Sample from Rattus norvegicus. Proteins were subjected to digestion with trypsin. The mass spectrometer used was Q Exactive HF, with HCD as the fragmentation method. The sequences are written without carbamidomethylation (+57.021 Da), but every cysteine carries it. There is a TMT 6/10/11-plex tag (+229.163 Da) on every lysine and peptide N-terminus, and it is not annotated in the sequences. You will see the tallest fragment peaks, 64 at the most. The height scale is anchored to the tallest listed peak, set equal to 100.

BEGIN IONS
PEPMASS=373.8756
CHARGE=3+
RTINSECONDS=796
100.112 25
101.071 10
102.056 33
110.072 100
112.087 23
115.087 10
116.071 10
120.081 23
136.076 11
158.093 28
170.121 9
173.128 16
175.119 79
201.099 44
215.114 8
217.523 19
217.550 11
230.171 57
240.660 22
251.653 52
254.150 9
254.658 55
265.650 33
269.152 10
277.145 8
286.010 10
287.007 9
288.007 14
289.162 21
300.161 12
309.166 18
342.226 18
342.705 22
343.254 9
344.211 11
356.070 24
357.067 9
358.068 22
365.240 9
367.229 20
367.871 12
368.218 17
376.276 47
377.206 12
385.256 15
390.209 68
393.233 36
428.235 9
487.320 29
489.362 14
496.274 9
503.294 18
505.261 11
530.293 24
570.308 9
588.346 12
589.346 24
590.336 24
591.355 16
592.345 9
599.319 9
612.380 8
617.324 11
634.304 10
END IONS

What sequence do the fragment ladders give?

Precursor at m/z 373.8756 and 3+, hence neutral mass 1118.605 Da.

The y series goes from the C-terminus, and its starting value is water plus a proton (19.018):
y1 175.119: +156.101 = R
y? 289.162: +114.043 = maybe N, or G + G
y? 390.209: +101.047 = T
y? 503.294: +113.085 = L/I
Spacing between the final y ion and MH+: 616.32 = an open gap

b series from the N-terminal end, starting value H+ (1.007):
b1 393.233: +392.226 = Y with the terminal +229.16
b2 530.293: +137.060 = H
b3 617.324: +87.031 = S

So far the sequence reads YHSLT[gap 114.043]R, with masses in place of the unread parts. Leu and Ile weigh the same, so both are written L.

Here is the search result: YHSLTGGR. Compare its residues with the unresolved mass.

GG accounts for the 114.043 gap (calc. 114.043).
Total: 1118.604 Da calculated, 1118.605 Da from the precursor.

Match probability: 99%
Marked peaks:
  110.07 immonium H
  175.12 y1
  390.21 y4
  230.17 whole tag
  393.23 b1
  265.65 b2(2+)
  158.09 y1-NH3
  530.29 b2
  112.09 immonium R-NH3
  289.16 y3
  503.29 y5
  309.17 b3(2+)
  367.87 precursor-H2O(3+)
  300.16 b3-H2O(2+)
  617.32 b3
  136.08 immonium Y
  599.32 b3-H2O
  365.24 a1
  215.11 y2-NH3